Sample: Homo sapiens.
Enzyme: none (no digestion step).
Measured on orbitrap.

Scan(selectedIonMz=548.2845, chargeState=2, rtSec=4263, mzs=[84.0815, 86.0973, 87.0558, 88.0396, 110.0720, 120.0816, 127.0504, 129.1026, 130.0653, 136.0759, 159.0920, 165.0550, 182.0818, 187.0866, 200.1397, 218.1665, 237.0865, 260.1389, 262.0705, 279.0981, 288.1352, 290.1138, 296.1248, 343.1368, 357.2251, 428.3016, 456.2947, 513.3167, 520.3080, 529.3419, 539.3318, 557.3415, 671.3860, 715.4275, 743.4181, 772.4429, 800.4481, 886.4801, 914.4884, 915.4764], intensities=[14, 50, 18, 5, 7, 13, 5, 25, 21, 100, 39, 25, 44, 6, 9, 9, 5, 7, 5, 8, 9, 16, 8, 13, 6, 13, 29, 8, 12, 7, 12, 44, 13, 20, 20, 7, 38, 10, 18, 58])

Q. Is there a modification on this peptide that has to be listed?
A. No, none to report.

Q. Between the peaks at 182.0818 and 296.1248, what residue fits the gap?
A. The peaks are 114.0430 apart, matching asparagine (N) with residue mass 114.0429.

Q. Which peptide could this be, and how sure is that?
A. RSLVTWGNY 0.99

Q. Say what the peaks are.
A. 182.0818 is y1 +Y, 296.1248 is y2 +N, 357.2251 is b3 +RSL, 456.2947 is b4 +V, 557.3415 is b5 +T, 743.4181 is b6 +W, 800.4481 is b7 +G, 914.4884 is b8 +N, 279.0981 is y2-NH3, 539.3318 is b5-H2O, 428.3016 is a4, 715.4275 is a6, 260.1389 is internal-TW-CO, 288.1352 is internal-TW, 86.0973 is immonium L/I, 87.0558 is immonium N, 136.0759 is immonium Y, 159.0920 is immonium W

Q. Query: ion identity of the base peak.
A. That's immonium Y at m/z 136.0759, in other words the immonium ion of tyrosine.

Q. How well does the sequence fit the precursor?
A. The theoretical m/z is 548.2827, which gives an error of +3.2 ppm.